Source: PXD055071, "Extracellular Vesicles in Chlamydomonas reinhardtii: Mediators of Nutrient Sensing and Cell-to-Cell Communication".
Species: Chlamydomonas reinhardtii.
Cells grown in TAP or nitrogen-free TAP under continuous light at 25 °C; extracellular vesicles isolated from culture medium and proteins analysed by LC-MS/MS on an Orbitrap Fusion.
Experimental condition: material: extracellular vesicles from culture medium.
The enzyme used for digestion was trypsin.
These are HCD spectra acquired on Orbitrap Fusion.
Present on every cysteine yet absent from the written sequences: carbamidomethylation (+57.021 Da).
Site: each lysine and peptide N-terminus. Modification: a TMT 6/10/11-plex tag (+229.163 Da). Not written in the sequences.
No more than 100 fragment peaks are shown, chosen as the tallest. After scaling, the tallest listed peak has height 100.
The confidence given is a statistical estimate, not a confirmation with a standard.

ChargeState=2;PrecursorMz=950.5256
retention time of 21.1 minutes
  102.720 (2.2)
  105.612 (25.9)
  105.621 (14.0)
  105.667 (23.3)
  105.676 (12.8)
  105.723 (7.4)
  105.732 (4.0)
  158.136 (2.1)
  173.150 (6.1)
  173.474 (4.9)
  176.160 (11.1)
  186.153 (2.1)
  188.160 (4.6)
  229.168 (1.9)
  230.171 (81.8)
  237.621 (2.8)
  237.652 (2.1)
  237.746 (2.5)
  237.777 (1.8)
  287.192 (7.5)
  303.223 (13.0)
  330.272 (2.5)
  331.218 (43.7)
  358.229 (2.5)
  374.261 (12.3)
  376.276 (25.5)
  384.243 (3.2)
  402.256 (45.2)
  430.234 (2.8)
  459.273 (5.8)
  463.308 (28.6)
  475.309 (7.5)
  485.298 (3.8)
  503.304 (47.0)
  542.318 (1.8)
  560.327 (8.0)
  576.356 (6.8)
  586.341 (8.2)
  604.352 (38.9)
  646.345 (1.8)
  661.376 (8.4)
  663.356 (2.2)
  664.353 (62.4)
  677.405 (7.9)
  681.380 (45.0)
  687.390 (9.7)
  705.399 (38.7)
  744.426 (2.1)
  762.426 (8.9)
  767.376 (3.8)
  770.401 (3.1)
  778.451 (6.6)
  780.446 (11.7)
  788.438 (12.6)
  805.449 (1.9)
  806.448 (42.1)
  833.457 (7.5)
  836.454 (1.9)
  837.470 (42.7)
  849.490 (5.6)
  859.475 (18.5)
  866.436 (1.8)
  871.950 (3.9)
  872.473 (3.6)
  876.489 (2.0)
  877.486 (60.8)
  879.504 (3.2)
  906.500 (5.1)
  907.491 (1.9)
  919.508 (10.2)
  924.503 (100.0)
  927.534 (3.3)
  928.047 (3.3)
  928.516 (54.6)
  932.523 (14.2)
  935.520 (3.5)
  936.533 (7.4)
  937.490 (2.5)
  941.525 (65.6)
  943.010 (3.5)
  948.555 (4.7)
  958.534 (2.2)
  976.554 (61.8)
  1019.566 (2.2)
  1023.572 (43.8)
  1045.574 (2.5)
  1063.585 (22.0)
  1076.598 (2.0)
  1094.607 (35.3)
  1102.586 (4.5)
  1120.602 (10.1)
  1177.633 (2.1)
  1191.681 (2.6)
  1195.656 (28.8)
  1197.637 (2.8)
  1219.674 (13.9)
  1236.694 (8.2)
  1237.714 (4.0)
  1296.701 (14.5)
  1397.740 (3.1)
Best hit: TATTTTAVSGVW[Dioxidation]SK, very likely
Mods: dioxidation on W12 | Elemental formula: C77[13C]8H140N18[15N]2O28 | Mass error: +0.6 ppm | Share of listed intensity explained: 76% | Backbone bonds with an ion: 13 of 13 | Protein: Pherophorin domain-containing protein (CHLRE_09g396100v5, A0A2K3DD77) | Residues: 95-108 | Protein's organism: Chlamydomonas reinhardtii
Fragment ions: y1 376.276, y2 463.308, y3 681.380, y4 780.446, y5 837.470, y6 924.503, y7 1023.572, y8 1094.607, y9 1195.656, y10 1296.701, y11 1397.740, b1 331.218, b2 402.256, b3 503.304, b4 604.352, b5 705.399, b6 806.448, b7 877.486, b8 976.554, b9 1063.585, b10 1120.602, b11 1219.674, y3-NH3 664.353, y8-H2O 1076.598, b2-H2O 384.243, b3-H2O 485.298, b4-H2O 586.341, b5-H2O 687.390, b6-H2O 788.438, b7-H2O 859.475, b8-H2O 958.534, b9-H2O 1045.574, a1 303.223, a2 374.261, a3 475.309, a4 576.356, a5 677.405, a6 778.451, a7 849.490, a8 948.555, a11 1191.681, prec-H2O++ 941.525, tag ion 230.171